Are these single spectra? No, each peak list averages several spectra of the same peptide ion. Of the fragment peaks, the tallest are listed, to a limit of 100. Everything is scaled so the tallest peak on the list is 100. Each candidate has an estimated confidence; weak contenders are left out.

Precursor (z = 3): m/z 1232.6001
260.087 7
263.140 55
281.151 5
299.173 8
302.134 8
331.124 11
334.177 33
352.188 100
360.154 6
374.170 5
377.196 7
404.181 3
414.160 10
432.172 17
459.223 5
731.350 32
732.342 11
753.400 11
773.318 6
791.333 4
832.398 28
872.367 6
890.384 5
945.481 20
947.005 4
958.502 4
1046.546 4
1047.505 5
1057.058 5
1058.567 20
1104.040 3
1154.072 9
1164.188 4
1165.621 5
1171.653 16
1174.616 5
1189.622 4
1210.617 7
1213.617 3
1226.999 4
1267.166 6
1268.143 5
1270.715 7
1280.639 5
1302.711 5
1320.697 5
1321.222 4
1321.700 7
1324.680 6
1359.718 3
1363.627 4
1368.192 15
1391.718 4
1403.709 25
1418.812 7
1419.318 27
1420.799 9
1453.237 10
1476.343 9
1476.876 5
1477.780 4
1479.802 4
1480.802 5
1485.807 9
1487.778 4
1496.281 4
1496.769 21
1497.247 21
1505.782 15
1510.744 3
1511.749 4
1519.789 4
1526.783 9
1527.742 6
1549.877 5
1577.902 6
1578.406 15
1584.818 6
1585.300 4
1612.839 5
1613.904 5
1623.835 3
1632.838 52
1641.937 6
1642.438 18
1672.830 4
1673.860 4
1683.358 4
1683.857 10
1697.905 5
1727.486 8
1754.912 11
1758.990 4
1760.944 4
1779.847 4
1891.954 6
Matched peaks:
ion	m/z
y3 +MAR	377.196
y7	731.350
y8 +T	832.398
y9 +L	945.481
y10 +L	1058.567
y11 +I	1171.653
y12 +V	1270.715
y14 +SQ	1485.807
y16 +PD	1697.905
y17 +G	1754.912
y18 +H	1891.954
y22 2+	1154.072
y23 2+ +L	1210.617
y24 2+ +L	1267.166
y25 2+ +D	1324.680
y26 2+ +S	1368.192
y27 2+ +A	1403.709
y28 2+ +V	1453.237
y29 2+ +F	1526.783
y31 2+ +PD	1632.838
y32 2+ +T	1683.358
b3 +DSG	260.087
b4 +A	331.124
b5 +T	432.172
b8 +PDF	791.333
b9 +V	890.384
b5-H2O	414.160
b8-H2O	773.318
b9-H2O	872.367
a5	404.181
internal PDF	360.154
internal PDFV	459.223
y7 isotope	732.342
y32 2+ isotope	1683.857
Call: DSGATPDFVASDLLSQAEHGPDSQVILLTPAADMAR - 99%
Modified residues: none; Calculated monoisotopic mass: 3694.7785 Da; Share of listed intensity explained: 42%; Bonds covered: 22 of 35; Organism: Escherichia coli; Order not fixed by the main ion series: D1-G3, P6-D7, S15-E18, P21-D22, S23-Q24, P30-D33, M34-R36

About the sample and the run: The sample material stems from Escherichia coli. The fragmentation method was HCD.